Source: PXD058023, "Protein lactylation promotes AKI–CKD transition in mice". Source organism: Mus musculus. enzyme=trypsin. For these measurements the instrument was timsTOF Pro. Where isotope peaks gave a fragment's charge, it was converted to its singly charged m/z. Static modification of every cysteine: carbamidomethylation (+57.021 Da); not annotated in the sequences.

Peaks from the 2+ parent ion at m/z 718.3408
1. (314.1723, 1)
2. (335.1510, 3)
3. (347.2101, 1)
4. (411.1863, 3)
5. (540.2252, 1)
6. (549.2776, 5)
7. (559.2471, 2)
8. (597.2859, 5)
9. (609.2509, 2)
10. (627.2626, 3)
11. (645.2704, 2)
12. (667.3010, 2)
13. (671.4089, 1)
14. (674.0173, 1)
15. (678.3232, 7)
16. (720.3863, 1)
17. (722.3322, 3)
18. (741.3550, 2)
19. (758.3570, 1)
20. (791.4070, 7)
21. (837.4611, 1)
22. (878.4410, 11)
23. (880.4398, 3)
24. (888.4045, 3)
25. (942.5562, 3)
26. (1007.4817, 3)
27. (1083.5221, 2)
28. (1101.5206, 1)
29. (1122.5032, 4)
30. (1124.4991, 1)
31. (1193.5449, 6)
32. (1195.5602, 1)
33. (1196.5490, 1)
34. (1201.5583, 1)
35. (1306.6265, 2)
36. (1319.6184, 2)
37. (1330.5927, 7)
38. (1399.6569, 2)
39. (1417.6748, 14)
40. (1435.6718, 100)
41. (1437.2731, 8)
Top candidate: ELADESLEK[+86.0368]CR - 90%
Monoisotopic mass: 1434.6661 Da | Intensity explained: 73% | Cleavages seen: 9 of 10 | Precursor neutral mass: 1434.667 Da
Annotated peaks:
314.1723 b3
335.1510 y2
411.1863 b4-H2O
540.2252 b5-H2O
549.2776 y3
597.2859 y9^2
627.2626 b6-H2O
645.2704 b6
678.3232 y4
758.3570 b7
791.4070 y5
878.4410 y6
1007.4817 y7
1083.5221 b9-H2O
1101.5206 b9
1122.5032 y8
1193.5449 y9
1306.6265 y10
1435.6718 precursor